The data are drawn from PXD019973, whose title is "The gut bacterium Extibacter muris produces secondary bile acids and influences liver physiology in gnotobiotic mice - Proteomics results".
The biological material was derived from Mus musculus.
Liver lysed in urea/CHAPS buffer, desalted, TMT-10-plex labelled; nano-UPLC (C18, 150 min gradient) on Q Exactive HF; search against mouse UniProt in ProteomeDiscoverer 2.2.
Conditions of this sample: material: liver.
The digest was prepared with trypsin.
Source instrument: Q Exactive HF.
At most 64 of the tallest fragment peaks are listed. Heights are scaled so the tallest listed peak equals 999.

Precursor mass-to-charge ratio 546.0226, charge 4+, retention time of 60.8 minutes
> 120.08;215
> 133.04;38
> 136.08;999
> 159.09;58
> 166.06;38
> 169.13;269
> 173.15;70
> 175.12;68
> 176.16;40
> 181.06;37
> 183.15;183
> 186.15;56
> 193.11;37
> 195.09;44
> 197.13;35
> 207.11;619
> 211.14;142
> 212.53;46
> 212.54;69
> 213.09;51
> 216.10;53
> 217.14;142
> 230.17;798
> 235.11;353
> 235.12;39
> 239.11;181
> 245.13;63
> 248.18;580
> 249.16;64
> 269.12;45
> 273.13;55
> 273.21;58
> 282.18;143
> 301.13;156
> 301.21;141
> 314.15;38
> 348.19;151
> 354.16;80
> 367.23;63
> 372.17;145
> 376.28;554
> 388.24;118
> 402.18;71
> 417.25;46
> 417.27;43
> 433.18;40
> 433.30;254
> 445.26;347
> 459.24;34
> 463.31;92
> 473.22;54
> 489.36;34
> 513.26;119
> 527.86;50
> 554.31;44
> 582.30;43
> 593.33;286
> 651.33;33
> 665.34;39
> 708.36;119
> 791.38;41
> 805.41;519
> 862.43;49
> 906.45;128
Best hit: AYLMSQPLAYHTPDC[Carbamidomethyl]GK[TMT6plex], probability 99%
Modified residues: carbamidomethylation on C15 and a TMT 6/10/11-plex tag on K17
Elemental formula: C94[13C]4H150N23[15N]O28S2
Theoretical neutral mass: 2180.0597 Da
Precursor mass error: +0.7 ppm
Matched intensity: 67%
Backbone bonds with an ion: 9 of 16
From protein: Betaine--homocysteine S-methyltransferase 1 (Bhmt, O35490)
Residues: 242-258
Organism: Mus musculus
Measured neutral mass: 2180.061 Da
Order not fixed by the main ion series: A1-Y2, M4-P7, L8-H11
Fragment matches: [(133.04, "imm C(cam)"), (136.08, "imm Y"), (183.15, "internal PL-CO"), (207.11, "a2"), (211.14, "internal PL"), (213.09, "internal PD"), (216.10, "internal SQ"), (217.14, "internal LM-CO"), (230.17, "cleaved tag"), (235.11, "b2"), (239.11, "internal HT"), (245.13, "internal LM"), (273.13, "internal YH-CO"), (282.18, "internal PLA"), (301.13, "internal YH"), (348.19, "b3"), (372.17, "internal AYH"), (376.28, "y1"), (402.18, "internal YHT"), (433.30, "y2"), (473.22, "internal AYHT"), (513.26, "y7-H2O 2+"), (582.30, "internal PLAYH"), (593.33, "y3"), (708.36, "y4"), (791.38, "b7"), (805.41, "y5"), (906.45, "y6")]